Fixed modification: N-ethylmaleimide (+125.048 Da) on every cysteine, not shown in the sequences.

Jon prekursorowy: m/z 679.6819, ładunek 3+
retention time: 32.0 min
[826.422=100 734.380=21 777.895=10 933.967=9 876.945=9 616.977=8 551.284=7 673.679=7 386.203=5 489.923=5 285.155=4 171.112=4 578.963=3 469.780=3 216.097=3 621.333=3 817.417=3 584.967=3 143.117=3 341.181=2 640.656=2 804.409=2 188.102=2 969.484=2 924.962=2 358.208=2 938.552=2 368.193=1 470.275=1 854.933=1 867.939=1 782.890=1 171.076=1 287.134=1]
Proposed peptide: VANTPSPETSDAVAARPTPR [0.90]
Calculated monoisotopic mass: 2036.0287 Da | Precursor error: -2.4 ppm | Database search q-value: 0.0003 | Neutral mass: 2036.024 Da
Ions assigned:
a2 143.117
b2 171.112
internal NT-CO 188.102
internal NT 216.097
b3 285.155
internal ANT 287.134
a4 358.208
b4-H2O 368.193
b4 386.203
y9^2 469.780
y4 470.275
y17^3 584.967
y12^2 621.333
precursor-H2O^3 673.679
y14^2 734.380
y15^2 777.895
y16-H2O^2 817.417
y16^2 826.422
y17-H2O^2 867.939
y17^2 876.945
y18-H2O^2 924.962
y18^2 933.967
y9 938.552
y19^2 969.484

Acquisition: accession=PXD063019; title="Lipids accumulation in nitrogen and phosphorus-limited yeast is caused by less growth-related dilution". Organisms in this study: Yarrowia lipolytica and Rhodotorula toruloides. Sample details: strain: IFO0880; material: cells; method: label-free data-dependent acquisition, Orbitrap Fusion Lumos. The enzyme used for digestion was trypsin. Which fragmentation method? HCD.